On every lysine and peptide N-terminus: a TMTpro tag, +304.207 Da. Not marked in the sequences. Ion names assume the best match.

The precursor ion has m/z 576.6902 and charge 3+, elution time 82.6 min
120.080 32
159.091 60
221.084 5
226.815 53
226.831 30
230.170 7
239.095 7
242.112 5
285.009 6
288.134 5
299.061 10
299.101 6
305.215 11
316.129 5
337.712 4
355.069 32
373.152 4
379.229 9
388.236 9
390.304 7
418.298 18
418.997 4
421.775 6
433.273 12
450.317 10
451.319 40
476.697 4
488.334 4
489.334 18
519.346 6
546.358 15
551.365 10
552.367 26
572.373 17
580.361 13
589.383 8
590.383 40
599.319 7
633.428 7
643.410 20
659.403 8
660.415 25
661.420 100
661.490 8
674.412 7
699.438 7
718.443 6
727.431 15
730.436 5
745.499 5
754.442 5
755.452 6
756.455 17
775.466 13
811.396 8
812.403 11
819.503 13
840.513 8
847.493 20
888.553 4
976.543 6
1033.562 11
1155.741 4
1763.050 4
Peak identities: 120.080 -> immonium F | 305.215 -> intact tag | 433.273 -> b1 | 451.319 -> y1 | 546.358 -> b2 | 580.361 -> y2 | 674.412 -> b3 | 727.431 -> y3 | 775.466 -> b4 | 840.513 -> y4 | 888.553 -> b5
Peptide call: QLQTILFEK
Conf.: 99%
Elemental formula: C68[13C]14H136N14[15N]4O21; Precursor error: +0.5 ppm; Share of listed intensity explained: 19%; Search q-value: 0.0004; Order not shown by the fragments: none

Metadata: The peptides come from proteins digested with trypsin. The instrument was Orbitrap Fusion Lumos.